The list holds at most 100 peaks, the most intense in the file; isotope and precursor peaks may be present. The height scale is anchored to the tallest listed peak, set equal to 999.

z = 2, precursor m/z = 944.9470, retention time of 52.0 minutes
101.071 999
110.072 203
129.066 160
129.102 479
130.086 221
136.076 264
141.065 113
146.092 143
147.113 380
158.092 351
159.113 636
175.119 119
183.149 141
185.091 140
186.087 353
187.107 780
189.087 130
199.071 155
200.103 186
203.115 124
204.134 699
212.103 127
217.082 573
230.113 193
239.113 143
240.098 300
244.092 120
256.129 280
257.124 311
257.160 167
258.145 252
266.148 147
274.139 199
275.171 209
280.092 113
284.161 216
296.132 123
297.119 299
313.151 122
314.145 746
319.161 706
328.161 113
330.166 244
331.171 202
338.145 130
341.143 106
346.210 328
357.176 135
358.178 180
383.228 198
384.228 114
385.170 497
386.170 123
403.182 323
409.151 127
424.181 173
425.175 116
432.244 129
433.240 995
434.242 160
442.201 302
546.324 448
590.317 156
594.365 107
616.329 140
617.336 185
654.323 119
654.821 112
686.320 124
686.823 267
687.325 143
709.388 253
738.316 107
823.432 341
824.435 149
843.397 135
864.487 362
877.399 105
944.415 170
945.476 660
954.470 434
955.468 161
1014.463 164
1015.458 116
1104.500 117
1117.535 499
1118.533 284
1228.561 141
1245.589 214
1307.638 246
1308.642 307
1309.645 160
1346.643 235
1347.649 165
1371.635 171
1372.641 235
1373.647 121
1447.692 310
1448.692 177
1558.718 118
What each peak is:
y1 147.113
y2 275.171
y3 346.210
y4 433.240
y5 546.324
y6 709.388
y7 823.432
y8 954.470
y9 1117.535
y10 1245.589
y11 1346.643
y12 1447.692
b2 186.087
b3 314.145
b4 442.201
y1-H2O 129.102
y1-NH3 130.086
y2-H2O 257.160
y2-NH3 258.145
y10-NH3 1228.561
y13-NH3 1558.718
y14-H2O 2+ 843.397
b3-H2O 296.132
b3-NH3 297.119
b4-NH3 425.175
a2 158.092
AQQ internal 328.161
YMN internal 409.151
imm Q 101.071
imm Y 136.076
y4 M+1 434.242
y7 M+1 824.435
y8 M+1 955.468
y9 M+1 1118.533
y11 M+1 1347.649
y12 M+1 1448.692
Sequences that fit:
* NAQQTTQYMNYLSAQK, 99%
Modifications: none
Molecular formula: C80H125N23O28S
Monoisotopic mass: 1887.8785 Da
Backbone bonds with an ion: 14 of 15
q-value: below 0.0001
Observed mass: 1887.879 Da

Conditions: The sample under study is from Drosophila melanogaster. Peptides were generated by digestion with trypsin. These are HCD spectra acquired on Q Exactive.